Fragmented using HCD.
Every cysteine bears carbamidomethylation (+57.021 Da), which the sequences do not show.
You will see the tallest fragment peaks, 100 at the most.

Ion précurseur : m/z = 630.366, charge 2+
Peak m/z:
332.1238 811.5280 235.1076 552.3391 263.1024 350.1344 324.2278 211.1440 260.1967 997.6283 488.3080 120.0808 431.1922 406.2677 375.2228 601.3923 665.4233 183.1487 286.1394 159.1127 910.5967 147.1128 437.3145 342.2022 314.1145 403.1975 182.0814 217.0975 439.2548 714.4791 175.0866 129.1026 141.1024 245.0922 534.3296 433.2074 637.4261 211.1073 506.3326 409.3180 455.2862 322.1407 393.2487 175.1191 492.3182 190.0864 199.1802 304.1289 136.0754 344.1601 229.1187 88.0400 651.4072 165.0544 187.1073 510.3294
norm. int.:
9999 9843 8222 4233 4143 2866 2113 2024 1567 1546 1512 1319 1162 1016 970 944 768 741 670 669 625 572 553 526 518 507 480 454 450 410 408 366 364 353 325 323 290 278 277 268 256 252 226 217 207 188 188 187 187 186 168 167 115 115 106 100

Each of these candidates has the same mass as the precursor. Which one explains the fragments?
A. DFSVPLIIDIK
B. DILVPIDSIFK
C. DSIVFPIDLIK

DFSVPLIIDIK, labeled A.

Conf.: 0.99
Peak annotations: b3-H2O = 332.12; y7 = 811.53; a2 = 235.11; internal PLIID = 552.34; b2 = 263.10; b3 = 350.13; internal PLI = 324.23; internal PL = 211.14; y2 = 260.20; y9 = 997.63; y4 = 488.31; immonium F = 120.08; b4-H2O = 431.19; y7++ = 406.27; y3 = 375.22; y5 = 601.39; internal PLIIDI = 665.42; internal PL-CO = 183.15; internal SV-CO = 159.11; y8 = 910.60; y1 = 147.11; internal PLII = 437.31; internal IID = 342.20; y6 = 714.48; y1-H2O = 129.10; b2-H2O = 245.09; internal LIID = 455.29; a3 = 322.14; internal ID = 229.12; a1 = 88.04; internal SV = 187.11